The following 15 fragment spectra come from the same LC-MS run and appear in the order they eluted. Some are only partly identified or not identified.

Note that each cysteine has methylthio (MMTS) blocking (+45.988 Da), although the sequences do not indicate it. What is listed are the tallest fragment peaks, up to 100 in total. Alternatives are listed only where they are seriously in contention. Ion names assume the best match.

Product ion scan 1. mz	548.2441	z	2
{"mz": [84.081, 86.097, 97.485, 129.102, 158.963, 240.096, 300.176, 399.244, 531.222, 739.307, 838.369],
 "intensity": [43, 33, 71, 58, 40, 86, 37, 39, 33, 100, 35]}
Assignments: y6 739.307 | y1-H2O 129.102 | imm K-NH3 84.081 | imm L/I 86.097
Best candidate: DQLIENCSK (0.45)

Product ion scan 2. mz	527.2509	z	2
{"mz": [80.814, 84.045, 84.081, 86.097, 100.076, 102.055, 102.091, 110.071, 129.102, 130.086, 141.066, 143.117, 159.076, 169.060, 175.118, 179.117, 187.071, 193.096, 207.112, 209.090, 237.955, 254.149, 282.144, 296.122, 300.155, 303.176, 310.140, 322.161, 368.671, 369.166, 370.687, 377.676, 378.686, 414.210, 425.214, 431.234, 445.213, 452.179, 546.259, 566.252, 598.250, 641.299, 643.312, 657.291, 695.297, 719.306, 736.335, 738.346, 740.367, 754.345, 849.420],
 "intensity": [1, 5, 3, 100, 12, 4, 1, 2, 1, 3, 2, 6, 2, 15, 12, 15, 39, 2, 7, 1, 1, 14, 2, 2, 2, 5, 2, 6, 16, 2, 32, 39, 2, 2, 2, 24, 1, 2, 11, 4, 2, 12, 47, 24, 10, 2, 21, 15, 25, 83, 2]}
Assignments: none
Best candidate: no confident match

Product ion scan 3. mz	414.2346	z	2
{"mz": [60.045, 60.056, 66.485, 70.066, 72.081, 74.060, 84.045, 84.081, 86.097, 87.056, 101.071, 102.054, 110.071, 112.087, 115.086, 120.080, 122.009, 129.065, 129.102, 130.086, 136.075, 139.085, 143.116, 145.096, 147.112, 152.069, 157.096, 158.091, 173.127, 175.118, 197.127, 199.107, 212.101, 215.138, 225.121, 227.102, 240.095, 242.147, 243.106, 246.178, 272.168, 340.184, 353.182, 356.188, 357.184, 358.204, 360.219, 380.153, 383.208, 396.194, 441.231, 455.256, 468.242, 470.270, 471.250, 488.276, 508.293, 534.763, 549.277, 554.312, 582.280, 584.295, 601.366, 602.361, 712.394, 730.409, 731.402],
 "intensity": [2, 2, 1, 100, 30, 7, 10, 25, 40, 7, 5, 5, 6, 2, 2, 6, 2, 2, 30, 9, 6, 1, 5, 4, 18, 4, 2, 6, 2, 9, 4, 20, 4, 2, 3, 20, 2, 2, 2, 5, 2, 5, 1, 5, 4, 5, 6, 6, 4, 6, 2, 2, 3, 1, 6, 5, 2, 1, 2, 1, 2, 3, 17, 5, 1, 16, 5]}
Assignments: none
Best candidate: none found

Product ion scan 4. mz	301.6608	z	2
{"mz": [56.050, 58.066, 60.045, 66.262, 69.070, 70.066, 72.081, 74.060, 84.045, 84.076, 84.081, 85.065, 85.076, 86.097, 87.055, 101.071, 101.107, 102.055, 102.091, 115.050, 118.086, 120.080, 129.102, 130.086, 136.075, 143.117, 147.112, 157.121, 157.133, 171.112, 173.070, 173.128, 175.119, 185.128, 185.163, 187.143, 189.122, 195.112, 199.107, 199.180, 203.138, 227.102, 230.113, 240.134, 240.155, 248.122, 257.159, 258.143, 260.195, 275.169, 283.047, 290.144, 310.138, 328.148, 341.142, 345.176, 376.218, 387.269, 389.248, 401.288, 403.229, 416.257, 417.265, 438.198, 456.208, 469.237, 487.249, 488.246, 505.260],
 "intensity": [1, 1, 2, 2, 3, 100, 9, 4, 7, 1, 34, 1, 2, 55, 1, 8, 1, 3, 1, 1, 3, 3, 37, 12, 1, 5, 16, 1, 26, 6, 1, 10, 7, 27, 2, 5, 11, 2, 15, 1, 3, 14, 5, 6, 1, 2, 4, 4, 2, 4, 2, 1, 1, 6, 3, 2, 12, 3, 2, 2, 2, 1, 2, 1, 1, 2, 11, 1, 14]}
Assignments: none
Best candidate: not identified

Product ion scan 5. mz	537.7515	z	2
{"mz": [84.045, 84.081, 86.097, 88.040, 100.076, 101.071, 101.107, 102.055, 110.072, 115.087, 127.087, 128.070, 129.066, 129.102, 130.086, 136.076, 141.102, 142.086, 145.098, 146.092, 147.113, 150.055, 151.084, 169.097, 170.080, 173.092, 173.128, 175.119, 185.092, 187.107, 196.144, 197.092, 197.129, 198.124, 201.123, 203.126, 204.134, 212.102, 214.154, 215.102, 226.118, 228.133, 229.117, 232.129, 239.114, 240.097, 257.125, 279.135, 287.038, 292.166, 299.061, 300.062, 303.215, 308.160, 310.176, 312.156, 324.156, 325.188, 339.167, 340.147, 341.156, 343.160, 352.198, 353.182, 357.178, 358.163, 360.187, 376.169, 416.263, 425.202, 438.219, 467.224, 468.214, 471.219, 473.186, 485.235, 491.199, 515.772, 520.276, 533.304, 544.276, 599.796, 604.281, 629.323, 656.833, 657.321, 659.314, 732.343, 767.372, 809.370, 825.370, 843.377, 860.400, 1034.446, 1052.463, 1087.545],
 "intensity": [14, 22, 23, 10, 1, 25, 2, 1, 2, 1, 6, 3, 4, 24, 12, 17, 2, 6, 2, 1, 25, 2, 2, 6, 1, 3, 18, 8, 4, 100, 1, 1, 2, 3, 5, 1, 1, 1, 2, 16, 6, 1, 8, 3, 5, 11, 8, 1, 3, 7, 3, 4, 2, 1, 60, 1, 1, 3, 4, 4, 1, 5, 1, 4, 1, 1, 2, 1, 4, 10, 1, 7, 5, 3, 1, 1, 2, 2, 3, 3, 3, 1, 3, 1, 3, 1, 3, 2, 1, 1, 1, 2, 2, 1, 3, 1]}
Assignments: none
Best candidate: no reliable match

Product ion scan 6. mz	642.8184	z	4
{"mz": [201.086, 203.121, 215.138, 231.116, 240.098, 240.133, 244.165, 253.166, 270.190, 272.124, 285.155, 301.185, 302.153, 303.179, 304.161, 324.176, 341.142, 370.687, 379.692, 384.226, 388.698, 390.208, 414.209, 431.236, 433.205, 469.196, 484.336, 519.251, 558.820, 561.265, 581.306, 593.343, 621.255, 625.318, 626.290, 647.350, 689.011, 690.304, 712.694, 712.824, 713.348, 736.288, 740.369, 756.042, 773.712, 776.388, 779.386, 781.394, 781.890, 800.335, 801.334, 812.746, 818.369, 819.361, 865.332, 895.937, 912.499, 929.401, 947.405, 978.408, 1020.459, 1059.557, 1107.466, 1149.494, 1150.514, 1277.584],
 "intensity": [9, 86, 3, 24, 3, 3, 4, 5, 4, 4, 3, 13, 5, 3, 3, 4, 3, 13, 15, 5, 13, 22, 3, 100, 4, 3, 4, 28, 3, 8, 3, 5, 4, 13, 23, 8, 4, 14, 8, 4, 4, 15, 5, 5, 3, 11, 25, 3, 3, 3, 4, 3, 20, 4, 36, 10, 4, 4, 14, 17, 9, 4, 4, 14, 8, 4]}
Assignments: none
Best candidate: no confident match

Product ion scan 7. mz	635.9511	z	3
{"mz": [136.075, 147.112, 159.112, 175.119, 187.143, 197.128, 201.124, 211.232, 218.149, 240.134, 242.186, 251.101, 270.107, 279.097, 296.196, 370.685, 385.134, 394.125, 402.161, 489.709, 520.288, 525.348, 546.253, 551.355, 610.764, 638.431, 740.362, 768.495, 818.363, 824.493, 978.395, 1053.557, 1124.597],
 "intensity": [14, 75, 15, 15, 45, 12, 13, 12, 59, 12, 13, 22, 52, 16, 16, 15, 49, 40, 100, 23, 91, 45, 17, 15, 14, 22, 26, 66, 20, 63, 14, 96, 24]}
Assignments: none
Best candidate: no reliable match

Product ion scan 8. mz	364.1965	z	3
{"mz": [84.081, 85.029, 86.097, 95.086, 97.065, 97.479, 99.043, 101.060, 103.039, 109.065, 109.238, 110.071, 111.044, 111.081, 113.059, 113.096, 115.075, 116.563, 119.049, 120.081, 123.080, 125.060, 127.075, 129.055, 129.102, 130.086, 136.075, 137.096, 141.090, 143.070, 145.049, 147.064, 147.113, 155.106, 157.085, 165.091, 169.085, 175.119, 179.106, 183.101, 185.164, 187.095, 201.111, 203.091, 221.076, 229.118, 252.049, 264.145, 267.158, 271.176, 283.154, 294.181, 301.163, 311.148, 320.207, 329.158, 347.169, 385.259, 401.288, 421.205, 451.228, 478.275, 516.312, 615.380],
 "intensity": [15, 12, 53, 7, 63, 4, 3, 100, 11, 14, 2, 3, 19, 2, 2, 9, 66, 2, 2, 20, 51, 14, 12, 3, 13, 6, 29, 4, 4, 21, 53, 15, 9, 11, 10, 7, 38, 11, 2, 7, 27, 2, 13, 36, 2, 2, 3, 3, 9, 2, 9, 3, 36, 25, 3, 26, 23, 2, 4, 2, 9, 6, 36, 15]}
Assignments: none
Best candidate: no peptide assigned

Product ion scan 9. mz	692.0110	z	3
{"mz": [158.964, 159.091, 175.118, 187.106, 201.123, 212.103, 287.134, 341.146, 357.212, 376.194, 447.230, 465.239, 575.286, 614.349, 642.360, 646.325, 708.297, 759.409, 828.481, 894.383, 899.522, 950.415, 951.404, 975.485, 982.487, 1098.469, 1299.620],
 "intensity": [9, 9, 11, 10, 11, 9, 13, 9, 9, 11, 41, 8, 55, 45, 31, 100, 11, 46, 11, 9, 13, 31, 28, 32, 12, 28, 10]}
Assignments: none
Best candidate: none found

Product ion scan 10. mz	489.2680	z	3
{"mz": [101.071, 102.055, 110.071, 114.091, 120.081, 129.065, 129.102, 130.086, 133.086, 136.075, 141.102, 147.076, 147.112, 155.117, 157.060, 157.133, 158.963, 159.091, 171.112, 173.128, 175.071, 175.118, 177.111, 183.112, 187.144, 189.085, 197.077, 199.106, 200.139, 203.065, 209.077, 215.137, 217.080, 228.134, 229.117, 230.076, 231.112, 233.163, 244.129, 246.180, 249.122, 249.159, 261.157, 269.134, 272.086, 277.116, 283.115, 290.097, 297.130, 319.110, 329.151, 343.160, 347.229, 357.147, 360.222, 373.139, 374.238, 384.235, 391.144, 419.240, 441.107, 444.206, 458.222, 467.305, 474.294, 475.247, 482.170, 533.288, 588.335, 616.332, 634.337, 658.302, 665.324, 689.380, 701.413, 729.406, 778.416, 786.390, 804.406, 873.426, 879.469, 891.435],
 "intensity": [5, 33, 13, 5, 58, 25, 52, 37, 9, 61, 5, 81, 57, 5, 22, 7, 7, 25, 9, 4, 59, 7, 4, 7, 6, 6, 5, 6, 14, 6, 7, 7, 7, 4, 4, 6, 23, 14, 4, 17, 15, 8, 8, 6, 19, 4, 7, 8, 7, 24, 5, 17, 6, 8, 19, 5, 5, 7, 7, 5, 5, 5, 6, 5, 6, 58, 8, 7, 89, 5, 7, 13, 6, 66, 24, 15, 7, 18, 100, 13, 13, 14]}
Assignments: none
Best candidate: no peptide assigned

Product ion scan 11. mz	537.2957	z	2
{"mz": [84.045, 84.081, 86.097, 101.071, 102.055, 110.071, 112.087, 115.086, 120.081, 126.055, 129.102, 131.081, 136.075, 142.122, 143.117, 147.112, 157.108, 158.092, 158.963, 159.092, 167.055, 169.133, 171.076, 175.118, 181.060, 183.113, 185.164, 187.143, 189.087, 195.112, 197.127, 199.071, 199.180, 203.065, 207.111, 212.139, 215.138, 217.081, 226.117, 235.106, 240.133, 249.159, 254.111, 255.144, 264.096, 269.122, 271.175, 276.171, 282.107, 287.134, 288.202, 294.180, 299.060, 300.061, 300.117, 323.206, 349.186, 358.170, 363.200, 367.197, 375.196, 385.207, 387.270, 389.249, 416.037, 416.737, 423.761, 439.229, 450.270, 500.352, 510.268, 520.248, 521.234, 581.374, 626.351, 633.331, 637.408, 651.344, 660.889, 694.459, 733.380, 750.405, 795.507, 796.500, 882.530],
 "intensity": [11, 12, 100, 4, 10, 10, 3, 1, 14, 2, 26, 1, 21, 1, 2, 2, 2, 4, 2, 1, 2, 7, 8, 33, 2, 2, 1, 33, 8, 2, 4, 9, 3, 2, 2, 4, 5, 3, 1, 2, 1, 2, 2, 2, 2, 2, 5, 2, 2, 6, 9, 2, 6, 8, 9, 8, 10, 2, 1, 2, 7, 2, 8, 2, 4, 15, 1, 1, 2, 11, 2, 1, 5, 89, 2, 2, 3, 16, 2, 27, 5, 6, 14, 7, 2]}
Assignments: none
Best candidate: unassigned

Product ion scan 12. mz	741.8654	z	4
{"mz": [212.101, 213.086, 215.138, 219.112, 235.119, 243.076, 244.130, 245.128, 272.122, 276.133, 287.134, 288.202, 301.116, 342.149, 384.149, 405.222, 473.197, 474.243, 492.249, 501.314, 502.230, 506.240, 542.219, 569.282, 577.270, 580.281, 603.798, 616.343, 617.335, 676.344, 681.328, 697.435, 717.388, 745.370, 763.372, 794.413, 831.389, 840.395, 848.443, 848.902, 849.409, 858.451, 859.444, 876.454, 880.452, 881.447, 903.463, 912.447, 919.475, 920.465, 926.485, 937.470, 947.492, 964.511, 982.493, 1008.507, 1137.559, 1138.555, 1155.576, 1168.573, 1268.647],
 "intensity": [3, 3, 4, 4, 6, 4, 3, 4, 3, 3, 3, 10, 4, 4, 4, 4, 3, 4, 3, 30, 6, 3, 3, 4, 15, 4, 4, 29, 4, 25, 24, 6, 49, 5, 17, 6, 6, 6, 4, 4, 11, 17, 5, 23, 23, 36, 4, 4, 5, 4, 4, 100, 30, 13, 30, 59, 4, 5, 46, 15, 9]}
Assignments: none
Best candidate: unassigned

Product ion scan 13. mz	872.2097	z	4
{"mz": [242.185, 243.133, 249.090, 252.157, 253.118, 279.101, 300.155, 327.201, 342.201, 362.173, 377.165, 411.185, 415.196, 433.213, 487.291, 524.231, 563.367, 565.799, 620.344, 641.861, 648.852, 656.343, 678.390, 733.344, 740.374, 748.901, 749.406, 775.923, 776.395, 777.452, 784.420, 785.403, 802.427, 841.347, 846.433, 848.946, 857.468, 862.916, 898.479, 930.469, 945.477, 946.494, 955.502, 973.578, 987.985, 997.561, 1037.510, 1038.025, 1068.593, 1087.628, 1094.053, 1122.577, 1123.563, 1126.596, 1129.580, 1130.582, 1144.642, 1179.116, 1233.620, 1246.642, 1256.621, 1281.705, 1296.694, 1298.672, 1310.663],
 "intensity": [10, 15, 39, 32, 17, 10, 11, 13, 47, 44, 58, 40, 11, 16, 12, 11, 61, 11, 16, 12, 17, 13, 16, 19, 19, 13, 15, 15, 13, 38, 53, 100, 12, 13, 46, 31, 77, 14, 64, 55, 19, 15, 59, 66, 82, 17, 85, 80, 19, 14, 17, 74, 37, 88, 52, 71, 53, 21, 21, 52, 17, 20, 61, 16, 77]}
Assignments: none
Best candidate: not identified

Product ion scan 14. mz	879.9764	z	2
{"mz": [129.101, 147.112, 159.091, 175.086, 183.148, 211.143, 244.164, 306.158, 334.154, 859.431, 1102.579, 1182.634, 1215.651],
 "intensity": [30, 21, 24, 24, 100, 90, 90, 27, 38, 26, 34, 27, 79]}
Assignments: y1 +K 147.112 | y2 +P 244.164 | y10 1102.579 | y11 +I 1215.651 | b2 +FW 334.154 | y1-H2O 129.101 | b10-H2O 1182.634 | a2 306.158 | internal-PI-CO 183.148 | internal-PI 211.143 | imm W 159.091
Best candidate: FWPIIGPFLESLDPK (0.90)
Elemental formula: C88H127N17O21 | Taxon: Saccharomyces cerevisiae

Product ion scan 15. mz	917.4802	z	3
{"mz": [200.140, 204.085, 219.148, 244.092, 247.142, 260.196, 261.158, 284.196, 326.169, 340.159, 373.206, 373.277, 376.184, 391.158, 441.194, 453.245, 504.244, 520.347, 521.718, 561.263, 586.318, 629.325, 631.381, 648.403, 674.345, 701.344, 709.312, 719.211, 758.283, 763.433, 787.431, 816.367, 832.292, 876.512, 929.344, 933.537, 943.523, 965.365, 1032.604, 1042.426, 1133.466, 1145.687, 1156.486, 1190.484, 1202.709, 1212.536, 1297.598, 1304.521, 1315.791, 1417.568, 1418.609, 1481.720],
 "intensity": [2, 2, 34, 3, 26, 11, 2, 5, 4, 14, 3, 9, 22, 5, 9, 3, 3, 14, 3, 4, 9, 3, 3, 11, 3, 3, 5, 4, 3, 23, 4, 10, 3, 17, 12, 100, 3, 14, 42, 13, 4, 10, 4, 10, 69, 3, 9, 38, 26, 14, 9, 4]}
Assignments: none
Best candidate: none found

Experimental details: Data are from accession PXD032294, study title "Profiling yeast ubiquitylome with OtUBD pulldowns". organism=Saccharomyces cerevisiae. Experimental condition: material: whole cell lysate, affinity pulldown eluate; medium: YPD; time: mid-exponential phase. Digestion of the proteins employed trypsin. The experiment used Q Exactive as its mass spectrometer.